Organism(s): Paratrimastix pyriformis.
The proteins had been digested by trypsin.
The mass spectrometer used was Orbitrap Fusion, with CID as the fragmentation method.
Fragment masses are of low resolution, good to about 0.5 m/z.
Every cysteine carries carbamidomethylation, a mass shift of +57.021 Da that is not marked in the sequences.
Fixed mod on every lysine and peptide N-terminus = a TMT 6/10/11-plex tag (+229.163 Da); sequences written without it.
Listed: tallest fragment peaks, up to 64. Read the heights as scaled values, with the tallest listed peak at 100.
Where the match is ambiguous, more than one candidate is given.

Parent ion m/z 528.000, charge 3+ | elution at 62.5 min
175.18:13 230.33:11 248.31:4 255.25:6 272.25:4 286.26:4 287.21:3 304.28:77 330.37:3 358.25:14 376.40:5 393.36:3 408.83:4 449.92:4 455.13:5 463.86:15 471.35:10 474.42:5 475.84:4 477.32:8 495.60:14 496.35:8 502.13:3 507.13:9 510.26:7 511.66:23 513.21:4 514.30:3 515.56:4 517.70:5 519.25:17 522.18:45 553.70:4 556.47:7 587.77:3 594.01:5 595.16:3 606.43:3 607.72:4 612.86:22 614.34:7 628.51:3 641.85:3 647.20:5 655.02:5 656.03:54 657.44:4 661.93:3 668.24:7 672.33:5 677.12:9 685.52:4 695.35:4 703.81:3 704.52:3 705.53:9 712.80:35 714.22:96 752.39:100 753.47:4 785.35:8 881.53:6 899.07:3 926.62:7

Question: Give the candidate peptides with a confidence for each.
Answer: QIGQPSLKPR
Certainty: very strong

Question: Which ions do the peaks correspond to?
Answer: {"y(1)": 175.18, "y(2)": 272.25, "y(6)": 926.62, "y(6)(2+)": 463.86, "y(8)(2+)": 556.47, "y(9)(2+)": 612.86, "b(1)": 358.25, "b(2)": 471.35, "b(7)(2+)": 477.32, "b(8)(2+)": 656.03, "b(9)(2+)": 704.52, "y(7)-NH3(2+) or y(7)-H2O(2+)": 519.25, "parent-H2O(3+)": 522.18}

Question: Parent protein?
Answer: Ribosomal protein L1 (PAPYR_10299, A0ABQ8UA40), residues 40 to 49.